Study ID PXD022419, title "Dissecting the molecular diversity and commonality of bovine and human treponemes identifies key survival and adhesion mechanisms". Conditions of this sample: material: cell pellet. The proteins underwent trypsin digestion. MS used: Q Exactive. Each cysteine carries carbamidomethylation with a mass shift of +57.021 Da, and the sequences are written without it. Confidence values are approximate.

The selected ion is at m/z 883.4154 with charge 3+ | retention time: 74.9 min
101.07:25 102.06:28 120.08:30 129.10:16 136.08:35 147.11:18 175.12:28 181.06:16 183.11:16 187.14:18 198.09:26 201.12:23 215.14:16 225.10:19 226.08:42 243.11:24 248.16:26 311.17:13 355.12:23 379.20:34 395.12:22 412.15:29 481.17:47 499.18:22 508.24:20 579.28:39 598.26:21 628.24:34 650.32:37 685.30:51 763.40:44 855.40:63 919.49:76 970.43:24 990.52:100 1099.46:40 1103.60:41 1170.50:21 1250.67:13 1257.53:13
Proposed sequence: EVGASVQTIYTIESAEDGLSYMER, 90%
PTMs: none | Theoretical neutral mass: 2647.2323 Da | Precursor mass error: -3.0 ppm | Bonds covered: 8 of 23 | Measured neutral mass: 2647.224 Da
Identified fragments:
101.07 25 Q immonium
102.06 28 a_1
120.08 30 unknown
129.10 16 unknown
136.08 35 Y immonium
147.11 18 unknown
175.12 28 y_1
181.06 16 unknown
183.11 16 unknown
187.14 18 unknown
198.09 26 unknown
201.12 23 a_2
215.14 16 unknown
225.10 19 unknown
226.08 42 unknown
243.11 24 unknown
248.16 26 unknown
311.17 13 unknown
355.12 23 unknown
379.20 34 unknown
395.12 22 unknown
412.15 29 unknown
481.17 47 unknown
499.18 22 unknown
508.24 20 unknown
579.28 39 unknown
598.26 21 y_4
628.24 34 unknown
650.32 37 unknown
685.30 51 y_5
763.40 44 unknown
855.40 63 y_7
919.49 76 unknown
970.43 24 y_8
990.52 100 unknown
1099.46 40 y_9
1103.60 41 unknown
1170.50 21 y_10
1250.67 13 unknown
1257.53 13 y_11
Probably mixed in: QNEGSFLAGVLAAEMTK, charge 2, m/z 883.44; its peaks: 147.11 (y_1) | 243.11 (b_2) | 248.16 (y_2) | 379.20 (y_3) | 508.24 (y_4) | 579.28 (y_5) | 650.32 (y_6) | 763.40 (y_7) | 919.49 (y_9) | 990.52 (y_10) | 1103.60 (y_11)